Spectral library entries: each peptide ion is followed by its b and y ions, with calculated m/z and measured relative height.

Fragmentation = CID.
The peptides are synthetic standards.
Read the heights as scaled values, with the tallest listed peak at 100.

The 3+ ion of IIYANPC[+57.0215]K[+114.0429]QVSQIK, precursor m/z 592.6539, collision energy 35
<227.1754, 11> <b2+>
<390.2387, 2> <b3+>
<461.2758, 1> <b4+>
<472.7798, 1> <y7++>
<475.2875, 6> <y4+>
<537.7737, 1> <b8++>
<574.3559, 5> <y5+>
<575.3188, 5> <b5+>
<601.3215, 11> <y9++>
<651.3372, 2> <b10++>
<658.3430, 7> <y10++>
<693.8616, 14> <y11++>
<694.8532, 4> <b11++>
<702.4145, 3> <y6+>
<775.3932, 100> <y12++>
<815.4245, 2> <b13++>
<831.9352, 5> <y13++>
<832.4022, 8> <b7+>
<1201.6357, 1> <y9+>

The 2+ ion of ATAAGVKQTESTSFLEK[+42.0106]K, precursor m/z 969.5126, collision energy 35
<315.1663, 3> <b4+>
<317.2183, 48> <y2+>
<372.1878, 11> <b5+>
<414.7323, 3> <b9++>
<446.2609, 27> <y3+>
<471.2562, 31> <b6+>
<479.2536, 2> <b10++>
<555.7875, 1> <y9++>
<559.3450, 30> <y4+>
<599.3511, 11> <b7+>
<616.8095, 5> <b13++>
<670.3406, 4> <y11++>
<690.3437, 2> <b14++>
<706.4134, 31> <y5+>
<727.4097, 40> <b8+>
<734.3881, 48> <y12++>
<746.8857, 3> <b15++>
<783.9223, 23> <y13++>
<793.4454, 52> <y6+>
<811.4070, 12> <b16++>
<812.4330, 50> <y14++>
<828.4574, 32> <b9+>
<847.9516, 62> <y15++>
<883.4702, 67> <y16++>
<894.4931, 32> <y7+>
<896.4598, 27> <b17++>
<933.9940, 19> <y17++>
<957.5000, 35> <b10+>
<981.5251, 57> <y8+>
<1044.5320, 10> <b11+>
<1110.5677, 50> <y9+>
<1145.5797, 17> <b12+>
<1211.6154, 95> <y10+>
<1232.6117, 11> <b13+>
<1339.6740, 97> <y11+>
<1379.6802, 29> <b14+>
<1467.7689, 100> <y12+>
<1492.7642, 40> <b15+>
<1566.8374, 6> <y13+>
<1621.8068, 60> <b16+>
<1623.8589, 36> <y14+>
<1694.8960, 6> <y15+>
<1791.9124, 6> <b17+>

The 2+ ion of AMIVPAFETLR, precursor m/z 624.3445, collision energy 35
<203.0849, 5> <b2+>
<316.1689, 22> <b3+>
<415.2374, 31> <b4+>
<417.2294, 7> <y7++>
<466.7636, 4> <y8++>
<512.2901, 2> <b5+>
<518.2933, 2> <y4+>
<523.3057, 4> <y9++>
<583.3272, 2> <b6+>
<588.8259, 3> <y10++>
<665.3617, 2> <y5+>
<730.3956, 3> <b7+>
<736.3988, 2> <y6+>
<833.4516, 100> <y7+>
<859.4382, 1> <b8+>
<932.5200, 12> <y8+>
<1045.6040, 10> <y9+>

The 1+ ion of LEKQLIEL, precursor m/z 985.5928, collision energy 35
<371.2289, 3> <b3+>
<499.2875, 16> <b4+>
<612.3715, 38> <b5+>
<615.3712, 4> <y5+>
<725.4556, 100> <b6+>
<743.4662, 20> <y6+>
<854.4982, 65> <b7+>
<872.5088, 4> <y7+>

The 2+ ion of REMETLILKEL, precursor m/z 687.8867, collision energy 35
<380.6866, 2> <b6++>
<389.2395, 12> <y3+>
<417.1915, 1> <b3+>
<437.2286, 2> <b7++>
<493.7706, 2> <b8++>
<502.3235, 12> <y4+>
<546.2341, 5> <b4+>
<557.8181, 2> <b9++>
<615.4076, 4> <y5+>
<622.3394, 100> <b10++>
<647.2817, 3> <b5+>
<728.4916, 2> <y6+>
<760.3658, 16> <b6+>
<829.5393, 2> <y7+>
<873.4499, 57> <b7+>
<958.5819, 3> <y8+>
<986.5339, 74> <b8+>
<1114.6289, 17> <b9+>

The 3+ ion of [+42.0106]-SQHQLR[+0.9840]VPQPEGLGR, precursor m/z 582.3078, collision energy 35
<314.6743, 8> <y6++>
<345.2245, 1> <y3+>
<397.2012, 23> <b6++>
<402.2459, 2> <y4+>
<427.2299, 100> <y8++>
<446.7354, 21> <b7++>
<476.7642, 9> <y9++>
<495.2618, 3> <b8++>
<523.2260, 2> <b4+>
<531.2885, 2> <y5+>
<555.3067, 4> <y10++>
<559.2911, 15> <b9++>
<628.3413, 30> <y6+>
<636.3100, 5> <b5+>
<756.3999, 3> <y7+>
<757.3915, 3> <b13++>
<785.9023, 1> <b14++>
<793.3951, 17> <b6+>
<853.4526, 34> <y8+>
<892.4636, 62> <b7+>
<952.5211, 2> <y9+>
<1117.5748, 3> <b9+>

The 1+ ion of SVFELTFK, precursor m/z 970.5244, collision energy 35
<294.1812, 14> <y2+>
<334.1761, 16> <b3+>
<395.2289, 100> <y3+>
<463.2187, 58> <b4+>
<508.3130, 73> <y4+>
<576.3028, 30> <b5+>
<637.3555, 49> <y5+>
<677.3505, 47> <b6+>
<784.4240, 96> <y6+>
<824.4189, 18> <b7+>
<883.4924, 9> <y7+>

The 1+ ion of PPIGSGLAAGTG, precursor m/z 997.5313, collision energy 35
<308.1969, 13> <b3+>
<365.2183, 18> <b4+>
<376.1827, 2> <y5+>
<452.2504, 17> <b5+>
<509.2718, 12> <b6+>
<546.2882, 1> <y7+>
<622.3559, 55> <b7+>
<633.3203, 2> <y8+>
<690.3417, 15> <y9+>
<693.3930, 85> <b8+>
<764.4301, 100> <b9+>
<803.4258, 24> <y10+>
<821.4516, 21> <b10+>
<900.4785, 46> <y11+>
<922.4993, 37> <b11+>

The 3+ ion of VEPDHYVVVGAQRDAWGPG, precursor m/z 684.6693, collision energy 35
<230.1135, 6> <y3+>
<416.1928, 7> <y4+>
<443.7119, 2> <y8++>
<507.7412, 2> <y10++>
<519.7664, 1> <b9++>
<583.7957, 1> <b11++>
<602.2569, 2> <y6+>
<647.8250, 5> <b12++>
<656.3439, 1> <y13++>
<725.8755, 5> <b13++>
<758.3580, 2> <y7+>
<783.3890, 2> <b14++>
<818.9075, 39> <b15++>
<886.4166, 2> <y8+>
<911.9472, 100> <b16++>
<939.4570, 2> <b8+>
<940.4579, 49> <b17++>
<976.9661, 1> <y18++>
<1014.4752, 1> <y10+>
<1038.5255, 1> <b9+>